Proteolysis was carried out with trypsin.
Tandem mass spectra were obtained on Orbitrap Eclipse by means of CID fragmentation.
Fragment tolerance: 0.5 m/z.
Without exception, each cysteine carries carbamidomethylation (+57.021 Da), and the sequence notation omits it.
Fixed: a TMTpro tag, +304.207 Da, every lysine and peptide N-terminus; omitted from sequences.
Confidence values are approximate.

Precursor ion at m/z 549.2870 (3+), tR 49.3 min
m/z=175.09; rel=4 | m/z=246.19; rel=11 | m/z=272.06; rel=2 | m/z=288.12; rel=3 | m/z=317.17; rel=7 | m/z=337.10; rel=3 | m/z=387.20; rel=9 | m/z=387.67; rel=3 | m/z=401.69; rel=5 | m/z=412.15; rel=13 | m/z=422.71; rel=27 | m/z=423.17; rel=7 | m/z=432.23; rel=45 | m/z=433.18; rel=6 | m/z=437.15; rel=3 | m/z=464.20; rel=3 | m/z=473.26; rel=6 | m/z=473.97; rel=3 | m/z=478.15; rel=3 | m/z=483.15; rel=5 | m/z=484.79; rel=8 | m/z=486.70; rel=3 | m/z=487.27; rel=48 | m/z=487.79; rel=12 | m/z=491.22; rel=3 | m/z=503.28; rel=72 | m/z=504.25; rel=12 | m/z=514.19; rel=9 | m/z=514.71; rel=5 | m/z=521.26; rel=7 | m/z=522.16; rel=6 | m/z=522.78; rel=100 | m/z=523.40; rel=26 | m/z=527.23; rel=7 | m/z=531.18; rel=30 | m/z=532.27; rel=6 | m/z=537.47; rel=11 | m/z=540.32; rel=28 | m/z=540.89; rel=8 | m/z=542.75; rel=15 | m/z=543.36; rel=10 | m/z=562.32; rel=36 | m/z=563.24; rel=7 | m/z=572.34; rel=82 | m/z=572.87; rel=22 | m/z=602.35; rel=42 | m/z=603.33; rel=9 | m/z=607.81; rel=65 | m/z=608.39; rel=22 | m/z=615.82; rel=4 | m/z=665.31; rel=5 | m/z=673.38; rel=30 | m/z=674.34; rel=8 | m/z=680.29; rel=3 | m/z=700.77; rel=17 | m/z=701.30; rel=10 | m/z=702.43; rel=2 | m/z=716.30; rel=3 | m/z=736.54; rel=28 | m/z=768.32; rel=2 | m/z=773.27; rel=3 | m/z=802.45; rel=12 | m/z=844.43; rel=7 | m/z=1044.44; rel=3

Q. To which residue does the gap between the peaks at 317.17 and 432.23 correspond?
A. The match is aspartate (D): gap 115.06, residue mass 115.03.

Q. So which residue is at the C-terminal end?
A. That is arginine (R).

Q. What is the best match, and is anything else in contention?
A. GEAPGGAEAVADAAR (99%)

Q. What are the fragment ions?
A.
y1 175.09
y2 246.19
y3 317.17
b6(2+) 387.20
y8(2+) 401.69
b7(2+) 422.71
y4 432.23
y4 isotope 433.18
y9(2+) 437.15
b2-H2O 473.26
b8(2+) 487.27
b2 491.22
y5 503.28
y5 isotope 504.25
b9(2+) 522.78
y12(2+) 542.75
b3 562.32
b3 isotope 563.24
b10(2+) 572.34
y6 602.35
y6 isotope 603.33
b11(2+) 607.81
b12(2+) 665.31
y7 673.38
y7 isotope 674.34
b13(2+) 700.77
b5 716.30
b14(2+) 736.54
y8 802.45
b7 844.43
b9 1044.44